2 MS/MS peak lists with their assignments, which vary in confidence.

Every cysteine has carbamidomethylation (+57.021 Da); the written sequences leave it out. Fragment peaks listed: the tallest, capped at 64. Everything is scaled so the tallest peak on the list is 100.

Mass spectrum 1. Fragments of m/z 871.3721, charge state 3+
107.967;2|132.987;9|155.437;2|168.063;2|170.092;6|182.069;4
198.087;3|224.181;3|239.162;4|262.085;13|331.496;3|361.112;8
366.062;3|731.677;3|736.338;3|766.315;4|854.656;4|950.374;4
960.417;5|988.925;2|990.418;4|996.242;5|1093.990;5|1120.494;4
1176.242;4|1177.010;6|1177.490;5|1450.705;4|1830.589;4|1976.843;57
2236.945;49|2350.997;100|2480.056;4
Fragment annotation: 736.338 y16(2+), 960.417 y21(2+), 1976.843 y22 +G, 988.925 y22(2+), 2236.945 y24 +PY, 2350.997 y26 +GG, 262.085 b2 +NM(+15.99), 198.087 b2-CH4SO
Sequence: NM(+15.99)GGPYGGGNYGPGGSGGSGGYGGRSRY (0.60)
Observed mass: 2611.094 Da

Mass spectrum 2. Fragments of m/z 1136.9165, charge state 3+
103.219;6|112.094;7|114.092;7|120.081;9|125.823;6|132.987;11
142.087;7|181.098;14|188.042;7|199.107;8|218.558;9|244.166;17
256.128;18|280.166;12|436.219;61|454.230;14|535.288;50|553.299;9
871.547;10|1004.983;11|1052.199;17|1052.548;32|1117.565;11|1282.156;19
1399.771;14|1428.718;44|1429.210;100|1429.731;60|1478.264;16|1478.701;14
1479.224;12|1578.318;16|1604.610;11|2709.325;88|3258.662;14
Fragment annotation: 244.166 y2 +PK, 1428.718 y25(2+), 1478.264 y26(2+) +V, 142.087 b1 +(+42.01)-V, 256.128 b2 +N, 454.230 b4 +PT, 553.299 b5 +V, 436.219 b4-H2O, 535.288 b5-H2O, 114.092 a1, 181.098 internal PT-H2O, 199.107 internal PT, 120.081 immonium F, 1429.210 y25(2+)+i
Sequence: (+42.01)-VNPTVFFDITADDEPLGRVSFELFADKVPK (0.60)
Observed mass: 3407.728 Da

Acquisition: The sample comes from Mus musculus. Proteins were subjected to digestion with trypsin. Measured on Q Exactive.